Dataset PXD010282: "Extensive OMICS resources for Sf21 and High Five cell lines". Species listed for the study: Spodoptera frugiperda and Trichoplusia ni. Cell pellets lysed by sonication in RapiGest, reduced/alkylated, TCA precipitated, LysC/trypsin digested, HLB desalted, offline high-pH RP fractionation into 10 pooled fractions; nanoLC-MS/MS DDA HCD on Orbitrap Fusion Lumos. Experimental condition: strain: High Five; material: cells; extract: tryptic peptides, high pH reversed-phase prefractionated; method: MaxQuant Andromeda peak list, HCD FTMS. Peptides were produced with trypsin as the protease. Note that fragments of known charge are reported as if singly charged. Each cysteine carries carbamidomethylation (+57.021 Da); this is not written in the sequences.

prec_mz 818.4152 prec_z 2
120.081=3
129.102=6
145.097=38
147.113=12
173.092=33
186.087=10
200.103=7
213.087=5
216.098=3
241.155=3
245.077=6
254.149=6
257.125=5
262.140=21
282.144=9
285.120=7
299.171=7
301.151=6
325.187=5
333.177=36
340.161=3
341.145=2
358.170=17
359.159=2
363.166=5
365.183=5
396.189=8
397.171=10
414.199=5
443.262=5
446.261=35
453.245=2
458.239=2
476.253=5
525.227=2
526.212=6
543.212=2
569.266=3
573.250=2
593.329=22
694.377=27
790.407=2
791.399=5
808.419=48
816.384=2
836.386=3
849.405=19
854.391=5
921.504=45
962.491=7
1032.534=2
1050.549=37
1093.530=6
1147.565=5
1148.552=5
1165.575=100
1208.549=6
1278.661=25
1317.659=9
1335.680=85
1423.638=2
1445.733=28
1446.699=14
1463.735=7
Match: TAQGLN(deam)ELNTFLADK [99%]
PTMs: deamidation on N6
Chemical formula: C71H114N18O26
Calculated monoisotopic mass: 1634.8152 Da
Precursor error: +0.4 ppm
Matched intensity: 83%
Cleavages seen: 13 of 14
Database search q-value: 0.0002
Protein: Elongation factor 1-beta' (LOC113507643, A0A7E5WZM8)
Location: 8-22
Protein's organism: Trichoplusia ni
Precursor neutral mass: 1634.816 Da
Order taken from the database: T1-A2
What each peak is:
- 1165.575: y10
- 1335.680: y12
- 808.419: y7
- 921.504: y8
- 145.097: a2
- 1050.549: y9
- 333.177: y3
- 446.261: y4
- 173.092: b2
- 1445.733: y13-18
- 694.377: y6
- 1278.661: y11
- 593.329: y5
- 262.140: y2
- 358.170: b4
- 147.113: y1
- 186.087: int(QG)
- 1317.659: y12-18
- 200.103: int(AQ)
- 1463.735: y13
- 299.171: int(QGL)
- 129.102: y1-18
- 245.077: int(N(deam)E)
- 301.151: b3
- 414.199: int(QGLN(deam))
- 791.399: y7-17
- 1147.565: y10-18
- 363.166: int(NTF)
- 476.253: int(LNTF)
- 1148.552: y10-17
- 257.125: int(AQG)
- 340.161: b4-18
- 120.081: imm F
- 216.098: int(NT)
- 1032.534: y9-18
- 341.145: b4-17
- 790.407: y7-18
- 453.245: b5-18